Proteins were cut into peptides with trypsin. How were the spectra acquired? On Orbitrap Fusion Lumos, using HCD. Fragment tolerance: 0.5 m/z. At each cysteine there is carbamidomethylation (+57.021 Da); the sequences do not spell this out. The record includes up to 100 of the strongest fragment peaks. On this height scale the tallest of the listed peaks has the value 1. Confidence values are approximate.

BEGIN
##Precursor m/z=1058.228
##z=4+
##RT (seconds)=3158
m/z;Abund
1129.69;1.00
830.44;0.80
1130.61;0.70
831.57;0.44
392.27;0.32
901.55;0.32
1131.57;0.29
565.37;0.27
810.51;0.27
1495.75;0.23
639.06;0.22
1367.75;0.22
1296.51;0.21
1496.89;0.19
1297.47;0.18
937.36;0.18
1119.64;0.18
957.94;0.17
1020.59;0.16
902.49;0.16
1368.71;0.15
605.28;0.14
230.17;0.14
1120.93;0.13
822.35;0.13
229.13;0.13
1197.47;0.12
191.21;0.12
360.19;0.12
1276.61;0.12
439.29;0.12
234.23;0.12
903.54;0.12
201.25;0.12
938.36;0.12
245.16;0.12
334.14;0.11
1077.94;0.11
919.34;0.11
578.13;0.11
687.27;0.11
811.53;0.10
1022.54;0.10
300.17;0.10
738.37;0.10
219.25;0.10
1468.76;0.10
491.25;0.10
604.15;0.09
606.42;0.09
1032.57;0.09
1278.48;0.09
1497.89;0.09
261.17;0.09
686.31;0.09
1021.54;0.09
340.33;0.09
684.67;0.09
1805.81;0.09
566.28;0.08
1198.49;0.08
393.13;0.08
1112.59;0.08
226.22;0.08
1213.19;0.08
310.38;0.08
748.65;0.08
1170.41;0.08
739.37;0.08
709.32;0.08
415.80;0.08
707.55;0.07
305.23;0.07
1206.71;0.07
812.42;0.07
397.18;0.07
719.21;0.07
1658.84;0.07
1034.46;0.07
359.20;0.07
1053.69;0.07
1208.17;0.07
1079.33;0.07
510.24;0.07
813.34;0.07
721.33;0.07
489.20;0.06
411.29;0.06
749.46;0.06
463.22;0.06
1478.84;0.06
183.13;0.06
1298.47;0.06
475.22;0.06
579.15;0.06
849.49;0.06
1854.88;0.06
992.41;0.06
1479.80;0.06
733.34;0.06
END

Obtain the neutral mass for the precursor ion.
By the relation M = (m/z − 1.00728) × 4, M is 4228.883 Da.

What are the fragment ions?
y2 +SK 234.23
y3 +A 305.23
y4 +S 392.27
y5 +V 491.25
y6 +N 605.28
y7 +Q 733.34
y8 +P 830.44
y8^2 415.80
y9 +A 901.55
y10 +M 1032.57
y11 +P 1129.69
y11^2 565.37
y12 +M(ox) 1276.61
y12^2 639.06
y18^2 957.94
b2 +AF 219.25
b3 +D 334.14
b4 +E 463.22
b5 +D 578.13
b7 +ED 822.35
b8 +D 937.36
b9 +P 1034.46
b10 +Y 1197.47
b11 +V 1296.51
b22^2 1208.17
y11-17 1112.59
b2-18 201.25
b8-18 919.34
b11-18 1278.48
b27-18^2 1468.76
a2 191.21
y4 M+1 393.13
y8 M+1 831.57
y9 M+1 902.49
b8 M+1 938.36
y11 M+1 1130.61
b10 M+1 1198.49
b11 M+1 1297.47

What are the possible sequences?
1. AFDEDEDDPYVPMRPGVATPLVSSSDYM(ox)PMAPQNVSASK: 95%